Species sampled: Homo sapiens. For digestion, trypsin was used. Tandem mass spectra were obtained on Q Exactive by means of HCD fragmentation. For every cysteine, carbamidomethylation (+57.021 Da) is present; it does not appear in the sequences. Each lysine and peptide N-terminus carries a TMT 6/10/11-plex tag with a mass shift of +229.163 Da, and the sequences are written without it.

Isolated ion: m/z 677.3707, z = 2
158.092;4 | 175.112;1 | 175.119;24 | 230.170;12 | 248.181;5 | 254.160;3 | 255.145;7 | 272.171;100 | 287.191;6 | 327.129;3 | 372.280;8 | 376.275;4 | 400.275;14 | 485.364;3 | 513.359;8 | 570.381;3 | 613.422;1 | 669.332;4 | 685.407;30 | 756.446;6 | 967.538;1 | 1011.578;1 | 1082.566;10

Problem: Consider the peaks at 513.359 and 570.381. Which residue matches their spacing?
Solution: Observed difference: 57.022. Matching residue: glycine (G). Residue mass: 57.021.

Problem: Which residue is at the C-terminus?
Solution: Arginine, symbol R.

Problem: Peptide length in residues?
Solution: 11 amino acid residues.

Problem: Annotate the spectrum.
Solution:
  158.092 y(1)-NH3
  175.119 y(1)
  230.170 tag ion
  254.160 y(2)-H2O
  255.145 y(2)-NH3
  272.171 y(2)
  287.191 b(1)
  327.129 int(PND)
  372.280 a(2)
  400.275 b(2)
  485.364 a(3)
  513.359 b(3)
  570.381 b(4)
  669.332 y(6)
  685.407 b(5)
  756.446 b(6)
  967.538 b(8)
  1082.566 b(9)

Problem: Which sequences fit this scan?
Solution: GLLGDAPNDPR
Confidence in the match: very high, 99%
Competing matches: none close